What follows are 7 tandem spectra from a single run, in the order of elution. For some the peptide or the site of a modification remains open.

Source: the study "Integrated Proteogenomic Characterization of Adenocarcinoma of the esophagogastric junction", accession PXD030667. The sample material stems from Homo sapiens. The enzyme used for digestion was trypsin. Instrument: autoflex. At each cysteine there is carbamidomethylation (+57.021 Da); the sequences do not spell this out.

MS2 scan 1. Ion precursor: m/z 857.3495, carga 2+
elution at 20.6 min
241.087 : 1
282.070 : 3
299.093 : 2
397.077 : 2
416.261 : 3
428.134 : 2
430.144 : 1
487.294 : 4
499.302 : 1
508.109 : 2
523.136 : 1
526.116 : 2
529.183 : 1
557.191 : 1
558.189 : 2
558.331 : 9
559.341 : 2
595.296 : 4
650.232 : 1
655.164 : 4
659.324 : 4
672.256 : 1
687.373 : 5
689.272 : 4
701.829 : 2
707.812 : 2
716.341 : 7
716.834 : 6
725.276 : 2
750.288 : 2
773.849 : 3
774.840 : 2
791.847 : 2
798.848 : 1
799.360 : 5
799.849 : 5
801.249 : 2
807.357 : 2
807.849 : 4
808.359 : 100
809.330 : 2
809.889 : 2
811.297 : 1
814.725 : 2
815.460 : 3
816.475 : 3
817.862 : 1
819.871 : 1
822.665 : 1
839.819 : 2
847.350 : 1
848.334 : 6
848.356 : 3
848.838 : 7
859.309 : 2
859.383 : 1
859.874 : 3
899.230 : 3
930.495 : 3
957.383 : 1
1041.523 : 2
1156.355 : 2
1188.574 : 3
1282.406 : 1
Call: S[Phospho]DNEEEDKEAAQLR, probability 0.99
Molecular formula: C64H105N20O33P
Calculated mass: 1712.6891 Da
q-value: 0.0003
Source protein: Elongation factor 1-delta (EEF1D, P29692)
Peptide ends: one end was not made by the enzyme
Peak labels:
241.087 : 1 "?"
282.070 : 3 "?"
299.093 : 2 "b3-H3PO4+"
397.077 : 2 "b3+"
416.261 : 3 "y3+"
428.134 : 2 "b4-H3PO4+"
430.144 : 1 "?"
487.294 : 4 "y4+"
499.302 : 1 "?"
508.109 : 2 "b4-H2O+"
523.136 : 1 "?"
526.116 : 2 "b4+"
529.183 : 1 "?"
557.191 : 1 "b5-H3PO4+"
558.189 : 2 "?"
558.331 : 9 "y5+"
559.341 : 2 "?"
595.296 : 4 "?"
650.232 : 1 "?"
655.164 : 4 "b5+"
659.324 : 4 "y11++"
672.256 : 1 "?"
687.373 : 5 "y6+"
689.272 : 4 "?"
701.829 : 2 "?"
707.812 : 2 "y12-NH3++"
716.341 : 7 "y12++"
716.834 : 6 "?"
725.276 : 2 "?"
750.288 : 2 "?"
773.849 : 3 "y13++"
774.840 : 2 "?"
791.847 : 2 "?"
798.848 : 1 "?"
799.360 : 5 "?"
799.849 : 5 "?"
801.249 : 2 "b7-H3PO4+"
807.357 : 2 "?"
807.849 : 4 "?"
808.359 : 100 "prec-H3PO4++"
809.330 : 2 "?"
809.889 : 2 "?"
811.297 : 1 "?"
814.725 : 2 "?"
815.460 : 3 "y7+"
816.475 : 3 "?"
817.862 : 1 "?"
819.871 : 1 "?"
822.665 : 1 "?"
839.819 : 2 "?"
847.350 : 1 "?"
848.334 : 6 "?"
848.356 : 3 "prec-H2O++"
848.838 : 7 "prec-NH3++"
859.309 : 2 "?"
859.383 : 1 "?"
859.874 : 3 "?"
899.230 : 3 "b7+"
930.495 : 3 "y8+"
957.383 : 1 "?"
1041.523 : 2 "y9-H2O+"
1156.355 : 2 "b9+"
1188.574 : 3 "y10+"
1282.406 : 1 "?"

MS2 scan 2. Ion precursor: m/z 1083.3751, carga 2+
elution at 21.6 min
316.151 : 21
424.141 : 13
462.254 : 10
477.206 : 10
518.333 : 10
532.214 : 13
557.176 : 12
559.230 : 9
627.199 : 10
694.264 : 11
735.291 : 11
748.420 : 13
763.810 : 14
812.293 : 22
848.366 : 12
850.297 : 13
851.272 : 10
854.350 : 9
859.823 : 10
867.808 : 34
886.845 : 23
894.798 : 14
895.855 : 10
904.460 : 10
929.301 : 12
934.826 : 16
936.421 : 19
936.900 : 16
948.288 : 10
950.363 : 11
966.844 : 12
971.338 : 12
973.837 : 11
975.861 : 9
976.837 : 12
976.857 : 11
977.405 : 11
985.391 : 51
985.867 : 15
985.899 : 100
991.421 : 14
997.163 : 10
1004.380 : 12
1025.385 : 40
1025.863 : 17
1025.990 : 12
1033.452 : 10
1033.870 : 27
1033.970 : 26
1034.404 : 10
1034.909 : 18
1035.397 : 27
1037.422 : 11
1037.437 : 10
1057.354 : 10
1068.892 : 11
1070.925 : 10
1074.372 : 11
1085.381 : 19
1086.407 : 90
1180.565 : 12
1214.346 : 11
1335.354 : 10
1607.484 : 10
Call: VTDENSES[Phospho]DS[Phospho]DT[Phospho]EEKLK, probability 0.15; or VTDENS[Phospho]ES[Phospho]DS[Phospho]DTEEKLK, probability 0.10; or VTDENS[Phospho]ESDS[Phospho]DT[Phospho]EEKLK, probability 0.05
Peak labels for the first candidate:
316.151 : 21 "b3+"
424.141 : 13 "?"
462.254 : 10 "?"
477.206 : 10 "?"
518.333 : 10 "?"
532.214 : 13 "?"
557.176 : 12 "?"
559.230 : 9 "b5+"
627.199 : 10 "?"
694.264 : 11 "?"
735.291 : 11 "?"
748.420 : 13 "?"
763.810 : 14 "?"
812.293 : 22 "y13-H3PO4++"
848.366 : 12 "?"
850.297 : 13 "?"
851.272 : 10 "?"
854.350 : 9 "?"
859.823 : 10 "?"
867.808 : 34 "?"
886.845 : 23 "?"
894.798 : 14 "?"
895.855 : 10 "?"
904.460 : 10 "?"
929.301 : 12 "?"
934.826 : 16 "?"
936.421 : 19 "?"
936.900 : 16 "?"
948.288 : 10 "?"
950.363 : 11 "?"
966.844 : 12 "?"
971.338 : 12 "?"
973.837 : 11 "?"
975.861 : 9 "?"
976.837 : 12 "?"
976.857 : 11 "?"
977.405 : 11 "?"
985.391 : 51 "?"
985.867 : 15 "?"
985.899 : 100 "?"
991.421 : 14 "?"
997.163 : 10 "?"
1004.380 : 12 "?"
1025.385 : 40 "?"
1025.863 : 17 "?"
1025.990 : 12 "?"
1033.452 : 10 "?"
1033.870 : 27 "?"
1033.970 : 26 "?"
1034.404 : 10 "prec-H3PO4++"
1034.909 : 18 "prec-H3PO4++ iso1"
1035.397 : 27 "?"
1037.422 : 11 "?"
1037.437 : 10 "?"
1057.354 : 10 "b9+"
1068.892 : 11 "?"
1070.925 : 10 "?"
1074.372 : 11 "prec-H2O++"
1085.381 : 19 "?"
1086.407 : 90 "?"
1180.565 : 12 "?"
1214.346 : 11 "?"
1335.354 : 10 "?"
1607.484 : 10 "?"

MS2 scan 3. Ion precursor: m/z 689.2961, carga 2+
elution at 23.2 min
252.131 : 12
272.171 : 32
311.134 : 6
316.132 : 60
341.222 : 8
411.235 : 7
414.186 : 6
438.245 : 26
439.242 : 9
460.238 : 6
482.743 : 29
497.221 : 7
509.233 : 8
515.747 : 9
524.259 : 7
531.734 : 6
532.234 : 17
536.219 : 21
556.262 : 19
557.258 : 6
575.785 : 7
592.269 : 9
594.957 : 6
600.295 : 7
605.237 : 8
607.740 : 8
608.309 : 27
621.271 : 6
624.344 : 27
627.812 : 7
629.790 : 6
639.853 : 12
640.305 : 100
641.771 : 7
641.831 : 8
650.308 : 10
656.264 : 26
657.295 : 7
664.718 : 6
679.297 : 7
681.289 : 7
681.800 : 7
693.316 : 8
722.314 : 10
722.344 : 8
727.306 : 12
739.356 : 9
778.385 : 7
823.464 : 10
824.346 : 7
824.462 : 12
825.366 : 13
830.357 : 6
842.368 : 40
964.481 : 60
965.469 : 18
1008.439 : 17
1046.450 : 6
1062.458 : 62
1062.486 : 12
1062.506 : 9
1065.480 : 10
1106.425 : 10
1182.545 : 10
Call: PAM[Oxidation]PQDSVPS[Phospho]PR, probability 0.99
Molecular formula: C54H89N16O22PS
Calculated mass: 1376.5796 Da
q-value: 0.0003
Source protein: ATP-citrate synthase (ACLY, P53396)
Peak labels:
252.131 : 12 "b3-CH4SO+"
272.171 : 32 "y2+"
311.134 : 6 "?"
316.132 : 60 "b3+"
341.222 : 8 "?"
411.235 : 7 "?"
414.186 : 6 "?"
438.245 : 26 "y4-H3PO4+"
439.242 : 9 "?"
460.238 : 6 "?"
482.743 : 29 "y9-H3PO4++"
497.221 : 7 "?"
509.233 : 8 "?"
515.747 : 9 "?"
524.259 : 7 "?"
531.734 : 6 "y9++"
532.234 : 17 "?"
536.219 : 21 "y4+"
556.262 : 19 "y10-H3PO4++"
557.258 : 6 "?"
575.785 : 7 "?"
592.269 : 9 "b6-CH4SO+"
594.957 : 6 "?"
600.295 : 7 "?"
605.237 : 8 "?"
607.740 : 8 "?"
608.309 : 27 "?"
621.271 : 6 "?"
624.344 : 27 "y6-H3PO4+"
627.812 : 7 "?"
629.790 : 6 "?"
639.853 : 12 "?"
640.305 : 100 "prec-H3PO4++"
641.771 : 7 "?"
641.831 : 8 "?"
650.308 : 10 "?"
656.264 : 26 "b6+"
657.295 : 7 "prec-CH4SO++"
664.718 : 6 "?"
679.297 : 7 "b7-CH4SO+"
681.289 : 7 "?"
681.800 : 7 "?"
693.316 : 8 "?"
722.314 : 10 "y6+"
722.344 : 8 "?"
727.306 : 12 "?"
739.356 : 9 "?"
778.385 : 7 "?"
823.464 : 10 "?"
824.346 : 7 "b8-H2O+"
824.462 : 12 "?"
825.366 : 13 "?"
830.357 : 6 "?"
842.368 : 40 "b8+"
964.481 : 60 "y9-H3PO4+"
965.469 : 18 "?"
1008.439 : 17 "b10-H3PO4+"
1046.450 : 6 "?"
1062.458 : 62 "y9+"
1062.486 : 12 "?"
1062.506 : 9 "?"
1065.480 : 10 "?"
1106.425 : 10 "b10+"
1182.545 : 10 "y11-H3PO4+"

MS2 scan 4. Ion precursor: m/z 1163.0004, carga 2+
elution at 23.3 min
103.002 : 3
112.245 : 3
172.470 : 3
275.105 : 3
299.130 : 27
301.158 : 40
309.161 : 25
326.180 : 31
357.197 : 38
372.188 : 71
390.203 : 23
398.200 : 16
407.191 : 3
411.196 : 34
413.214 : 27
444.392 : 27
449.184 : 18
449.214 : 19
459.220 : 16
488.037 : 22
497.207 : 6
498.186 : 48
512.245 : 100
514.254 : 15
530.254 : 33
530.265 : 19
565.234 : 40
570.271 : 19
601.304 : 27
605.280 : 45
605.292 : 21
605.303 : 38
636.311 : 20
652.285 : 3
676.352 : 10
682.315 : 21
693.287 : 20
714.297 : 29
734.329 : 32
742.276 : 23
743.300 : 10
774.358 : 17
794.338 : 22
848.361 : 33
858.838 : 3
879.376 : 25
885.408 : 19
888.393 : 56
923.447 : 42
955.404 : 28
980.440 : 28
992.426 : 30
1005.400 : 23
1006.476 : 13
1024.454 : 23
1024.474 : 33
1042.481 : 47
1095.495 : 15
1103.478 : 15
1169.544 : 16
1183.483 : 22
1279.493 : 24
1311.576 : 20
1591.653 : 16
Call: SAAAASAAAASAASGS[Phospho]PGPGEGSAGGEK, probability 0.25; or SAAAASAAAASAAS[Phospho]GSPGPGEGSAGGEK, probability 0.15; or SAAAASAAAAS[Phospho]AASGSPGPGEGSAGGEK, probability 0.05
Peak labels for the first candidate:
103.002 : 3 "?"
112.245 : 3 "?"
172.470 : 3 "?"
275.105 : 3 "?"
299.130 : 27 "?"
301.158 : 40 "?"
309.161 : 25 "?"
326.180 : 31 "?"
357.197 : 38 "?"
372.188 : 71 "b5+"
390.203 : 23 "y4+"
398.200 : 16 "?"
407.191 : 3 "?"
411.196 : 34 "?"
413.214 : 27 "?"
444.392 : 27 "?"
449.184 : 18 "?"
449.214 : 19 "?"
459.220 : 16 "b6+"
488.037 : 22 "?"
497.207 : 6 "?"
498.186 : 48 "?"
512.245 : 100 "b7-H2O+"
514.254 : 15 "?"
530.254 : 33 "b7+"
530.265 : 19 "?"
565.234 : 40 "?"
570.271 : 19 "?"
601.304 : 27 "b8+"
605.280 : 45 "?"
605.292 : 21 "y7+"
605.303 : 38 "?"
636.311 : 20 "?"
652.285 : 3 "?"
676.352 : 10 "?"
682.315 : 21 "?"
693.287 : 20 "?"
714.297 : 29 "?"
734.329 : 32 "y8+"
742.276 : 23 "?"
743.300 : 10 "?"
774.358 : 17 "?"
794.338 : 22 "?"
848.361 : 33 "?"
858.838 : 3 "?"
879.376 : 25 "?"
885.408 : 19 "?"
888.393 : 56 "y10+"
923.447 : 42 "?"
955.404 : 28 "?"
980.440 : 28 "?"
992.426 : 30 "?"
1005.400 : 23 "?"
1006.476 : 13 "?"
1024.454 : 23 "?"
1024.474 : 33 "y12-H2O+"
1042.481 : 47 "y12+"
1095.495 : 15 "?"
1103.478 : 15 "?"
1169.544 : 16 "?"
1183.483 : 22 "?"
1279.493 : 24 "?"
1311.576 : 20 "?"
1591.653 : 16 "b20+"

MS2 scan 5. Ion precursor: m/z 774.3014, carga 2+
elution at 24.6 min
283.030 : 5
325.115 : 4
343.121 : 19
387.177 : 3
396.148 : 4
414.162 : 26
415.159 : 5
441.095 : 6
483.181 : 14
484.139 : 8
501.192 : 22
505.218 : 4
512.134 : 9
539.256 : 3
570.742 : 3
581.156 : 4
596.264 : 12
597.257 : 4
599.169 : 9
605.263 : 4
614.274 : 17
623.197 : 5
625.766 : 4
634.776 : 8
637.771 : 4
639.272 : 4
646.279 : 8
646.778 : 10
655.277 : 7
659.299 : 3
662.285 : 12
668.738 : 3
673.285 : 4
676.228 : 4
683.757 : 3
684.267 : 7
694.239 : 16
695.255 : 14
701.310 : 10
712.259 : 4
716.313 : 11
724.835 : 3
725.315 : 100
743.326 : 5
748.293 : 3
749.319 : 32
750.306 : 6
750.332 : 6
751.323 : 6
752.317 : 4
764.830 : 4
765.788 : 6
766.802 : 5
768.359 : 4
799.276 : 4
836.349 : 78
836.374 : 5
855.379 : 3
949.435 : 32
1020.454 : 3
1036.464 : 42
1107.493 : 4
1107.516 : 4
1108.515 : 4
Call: SAS[Phospho]DASISSGTHGQY, probability 0.80; or S[Phospho]ASDASISSGTHGQY, probability 0.15
Source protein: Synaptojanin-2 (SYNJ2, O15056)
Peak labels for the first candidate:
283.030 : 5 "internal S[Phospho]D"
325.115 : 4 "?"
343.121 : 19 "b4-H3PO4+"
387.177 : 3 "?"
396.148 : 4 "?"
414.162 : 26 "b5-H3PO4+"
415.159 : 5 "?"
441.095 : 6 "b4+"
483.181 : 14 "?"
484.139 : 8 "a5+"
501.192 : 22 "b6-H3PO4+"
505.218 : 4 "?"
512.134 : 9 "b5+"
539.256 : 3 "?"
570.742 : 3 "b13-H3PO4++"
581.156 : 4 "b6-H2O+"
596.264 : 12 "?"
597.257 : 4 "?"
599.169 : 9 "b6+"
605.263 : 4 "y5+"
614.274 : 17 "b7-H3PO4+"
623.197 : 5 "?"
625.766 : 4 "?"
634.776 : 8 "b14-H3PO4++"
637.771 : 4 "?"
639.272 : 4 "?"
646.279 : 8 "y13-H3PO4++"
646.778 : 10 "y13-H3PO4++ iso1"
655.277 : 7 "?"
659.299 : 3 "?"
662.285 : 12 "y6+"
668.738 : 3 "?"
673.285 : 4 "?"
676.228 : 4 "?"
683.757 : 3 "b14++"
684.267 : 7 "?"
694.239 : 16 "b7-H2O+"
695.255 : 14 "y13++"
701.310 : 10 "b8-H3PO4+"
712.259 : 4 "b7+"
716.313 : 11 "?"
724.835 : 3 "?"
725.315 : 100 "prec-H3PO4++"
743.326 : 5 "?"
748.293 : 3 "?"
749.319 : 32 "y7+"
750.306 : 6 "?"
750.332 : 6 "?"
751.323 : 6 "?"
752.317 : 4 "?"
764.830 : 4 "?"
765.788 : 6 "prec-NH3++"
766.802 : 5 "?"
768.359 : 4 "?"
799.276 : 4 "b8+"
836.349 : 78 "y8+"
836.374 : 5 "?"
855.379 : 3 "?"
949.435 : 32 "y9+"
1020.454 : 3 "?"
1036.464 : 42 "y10+"
1107.493 : 4 "?"
1107.516 : 4 "y11+"
1108.515 : 4 "y11+ iso1"

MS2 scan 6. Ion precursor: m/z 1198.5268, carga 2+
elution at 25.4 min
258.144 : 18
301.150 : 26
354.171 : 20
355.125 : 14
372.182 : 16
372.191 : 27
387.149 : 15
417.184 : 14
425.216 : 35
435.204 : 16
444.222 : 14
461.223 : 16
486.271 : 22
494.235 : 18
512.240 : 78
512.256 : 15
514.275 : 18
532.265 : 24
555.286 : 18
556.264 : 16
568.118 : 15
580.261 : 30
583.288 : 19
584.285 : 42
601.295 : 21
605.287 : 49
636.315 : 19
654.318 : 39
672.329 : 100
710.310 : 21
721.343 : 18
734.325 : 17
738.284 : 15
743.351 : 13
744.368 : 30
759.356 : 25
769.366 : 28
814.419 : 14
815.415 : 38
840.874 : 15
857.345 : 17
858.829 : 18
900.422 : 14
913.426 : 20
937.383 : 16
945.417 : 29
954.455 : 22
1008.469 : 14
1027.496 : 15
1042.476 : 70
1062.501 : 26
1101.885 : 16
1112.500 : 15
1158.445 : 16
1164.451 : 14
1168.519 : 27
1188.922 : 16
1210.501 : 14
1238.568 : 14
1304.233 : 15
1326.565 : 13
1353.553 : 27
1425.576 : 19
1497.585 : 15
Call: ASAAAASAAAASAASGS[Phospho]PGPGEGSAGGEK, probability 0.75; or ASAAAASAAAASAAS[Phospho]GSPGPGEGSAGGEK, probability 0.10
Source protein: Transcription intermediary factor 1-beta (TRIM28, Q13263)
Peak labels for the first candidate:
258.144 : 18 "y2-H2O+"
301.150 : 26 "b4+"
354.171 : 20 "b5-H2O+"
355.125 : 14 "?"
372.182 : 16 "?"
372.191 : 27 "b5+"
387.149 : 15 "?"
417.184 : 14 "?"
425.216 : 35 "b6-H2O+"
435.204 : 16 "?"
444.222 : 14 "?"
461.223 : 16 "?"
486.271 : 22 "?"
494.235 : 18 "?"
512.240 : 78 "b7-H2O+"
512.256 : 15 "?"
514.275 : 18 "?"
532.265 : 24 "?"
555.286 : 18 "?"
556.264 : 16 "?"
568.118 : 15 "?"
580.261 : 30 "?"
583.288 : 19 "b8-H2O+"
584.285 : 42 "?"
601.295 : 21 "b8+"
605.287 : 49 "y7+"
636.315 : 19 "?"
654.318 : 39 "b9-H2O+"
672.329 : 100 "b9+"
710.310 : 21 "?"
721.343 : 18 "?"
734.325 : 17 "y8+"
738.284 : 15 "?"
743.351 : 13 "?"
744.368 : 30 "?"
759.356 : 25 "?"
769.366 : 28 "?"
814.419 : 14 "b11+"
815.415 : 38 "?"
840.874 : 15 "?"
857.345 : 17 "?"
858.829 : 18 "?"
900.422 : 14 "?"
913.426 : 20 "?"
937.383 : 16 "?"
945.417 : 29 "y11+"
954.455 : 22 "b13-H2O+"
1008.469 : 14 "?"
1027.496 : 15 "?"
1042.476 : 70 "y12+"
1062.501 : 26 "?"
1101.885 : 16 "?"
1112.500 : 15 "?"
1158.445 : 16 "?"
1164.451 : 14 "?"
1168.519 : 27 "y14-H3PO4+"
1188.922 : 16 "?"
1210.501 : 14 "?"
1238.568 : 14 "?"
1304.233 : 15 "?"
1326.565 : 13 "?"
1353.553 : 27 "y15+"
1425.576 : 19 "?"
1497.585 : 15 "?"

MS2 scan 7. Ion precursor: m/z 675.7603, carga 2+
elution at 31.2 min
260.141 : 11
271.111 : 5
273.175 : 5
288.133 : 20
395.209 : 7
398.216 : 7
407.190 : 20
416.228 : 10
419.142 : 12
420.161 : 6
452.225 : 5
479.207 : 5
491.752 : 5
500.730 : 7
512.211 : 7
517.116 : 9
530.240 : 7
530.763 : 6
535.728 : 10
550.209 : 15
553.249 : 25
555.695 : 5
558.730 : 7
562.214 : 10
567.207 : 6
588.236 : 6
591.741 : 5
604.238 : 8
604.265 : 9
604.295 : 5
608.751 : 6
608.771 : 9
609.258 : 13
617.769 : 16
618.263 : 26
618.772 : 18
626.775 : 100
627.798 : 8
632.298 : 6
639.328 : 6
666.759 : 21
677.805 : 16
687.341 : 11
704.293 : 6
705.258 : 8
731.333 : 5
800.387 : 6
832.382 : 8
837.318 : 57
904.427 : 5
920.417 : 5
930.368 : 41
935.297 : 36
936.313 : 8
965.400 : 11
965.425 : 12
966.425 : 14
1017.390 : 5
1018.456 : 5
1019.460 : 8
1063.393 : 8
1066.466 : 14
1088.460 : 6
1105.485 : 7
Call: WTKPSSFS[Phospho]DSE, probability 0.75; or WTKPSSFSDS[Phospho]E, probability 0.20
Source protein: LEM domain-containing protein 2 (LEMD2, Q8NC56)
Peak labels for the first candidate:
260.141 : 11 "a2+"
271.111 : 5 "?"
273.175 : 5 "?"
288.133 : 20 "b2+"
395.209 : 7 "?"
398.216 : 7 "b3-H2O+"
407.190 : 20 "?"
416.228 : 10 "b3+"
419.142 : 12 "y4-H3PO4+"
420.161 : 6 "?"
452.225 : 5 "b8-H3PO4++"
479.207 : 5 "?"
491.752 : 5 "?"
500.730 : 7 "?"
512.211 : 7 "?"
517.116 : 9 "y4+"
530.240 : 7 "?"
530.763 : 6 "?"
535.728 : 10 "?"
550.209 : 15 "b9-NH3++"
553.249 : 25 "b10-H3PO4++"
555.695 : 5 "?"
558.730 : 7 "?"
562.214 : 10 "?"
567.207 : 6 "?"
588.236 : 6 "?"
591.741 : 5 "?"
604.238 : 8 "?"
604.265 : 9 "?"
604.295 : 5 "?"
608.751 : 6 "?"
608.771 : 9 "?"
609.258 : 13 "?"
617.769 : 16 "?"
618.263 : 26 "?"
618.772 : 18 "?"
626.775 : 100 "prec-H3PO4++"
627.798 : 8 "?"
632.298 : 6 "?"
639.328 : 6 "?"
666.759 : 21 "prec-H2O++"
677.805 : 16 "?"
687.341 : 11 "b6+"
704.293 : 6 "?"
705.258 : 8 "?"
731.333 : 5 "?"
800.387 : 6 "?"
832.382 : 8 "?"
837.318 : 57 "y8-H3PO4+"
904.427 : 5 "?"
920.417 : 5 "?"
930.368 : 41 "?"
935.297 : 36 "y8+"
936.313 : 8 "?"
965.400 : 11 "?"
965.425 : 12 "y9-H3PO4+"
966.425 : 14 "y9-H3PO4+ iso1"
1017.390 : 5 "?"
1018.456 : 5 "b9-H3PO4+"
1019.460 : 8 "?"
1063.393 : 8 "y9+"
1066.466 : 14 "y10-H3PO4+"
1088.460 : 6 "?"
1105.485 : 7 "b10-H3PO4+"